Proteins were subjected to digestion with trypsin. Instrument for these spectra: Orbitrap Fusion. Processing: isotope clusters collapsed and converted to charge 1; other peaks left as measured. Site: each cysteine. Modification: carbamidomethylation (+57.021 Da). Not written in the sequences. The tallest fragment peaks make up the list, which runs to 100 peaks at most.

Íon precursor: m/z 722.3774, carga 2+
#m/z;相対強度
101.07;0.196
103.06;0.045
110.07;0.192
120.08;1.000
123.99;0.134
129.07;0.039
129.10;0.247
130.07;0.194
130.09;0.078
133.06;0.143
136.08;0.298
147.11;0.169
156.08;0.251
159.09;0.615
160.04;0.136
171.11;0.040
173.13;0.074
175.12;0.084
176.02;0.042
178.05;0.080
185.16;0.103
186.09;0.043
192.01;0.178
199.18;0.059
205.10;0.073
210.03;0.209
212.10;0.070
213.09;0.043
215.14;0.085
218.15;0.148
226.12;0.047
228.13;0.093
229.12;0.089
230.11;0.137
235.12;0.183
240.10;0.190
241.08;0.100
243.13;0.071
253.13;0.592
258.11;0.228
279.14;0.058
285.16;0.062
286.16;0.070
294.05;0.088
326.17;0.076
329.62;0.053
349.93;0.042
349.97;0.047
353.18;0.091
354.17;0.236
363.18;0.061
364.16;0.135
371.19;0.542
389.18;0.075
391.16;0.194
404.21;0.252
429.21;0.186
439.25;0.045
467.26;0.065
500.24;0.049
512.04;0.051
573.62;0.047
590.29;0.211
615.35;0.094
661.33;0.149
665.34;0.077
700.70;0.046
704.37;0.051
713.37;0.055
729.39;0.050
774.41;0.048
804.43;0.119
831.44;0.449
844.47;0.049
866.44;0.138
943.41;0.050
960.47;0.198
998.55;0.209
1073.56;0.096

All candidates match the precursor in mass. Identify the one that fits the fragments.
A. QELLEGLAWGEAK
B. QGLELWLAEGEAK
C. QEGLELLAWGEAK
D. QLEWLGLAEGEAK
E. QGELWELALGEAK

Best fit: A
Matched ions (b and y): 11 for A, 4 for B, 7 for C, 5 for D and 4 for E.

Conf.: 0.99
Marked peaks: a1 = 101.07 | y1-H2O = 129.10 | y1-NH3 = 130.09 | y1 = 147.11 | imm. W = 159.09 | y2 = 218.15 | a2 = 230.11 | b2-H2O = 240.10 | b2-NH3 = 241.08 | b2 = 258.11 | b3-H2O = 353.18 | b3-NH3 = 354.17 | b3 = 371.19 | y4 = 404.21 | b4-NH3 = 467.26 | y5 = 590.29 | y6 = 661.33 | prec-H2O++ = 713.37 | y7 = 774.41 | y8 = 831.44 | y9 = 960.47 | y10 = 1073.56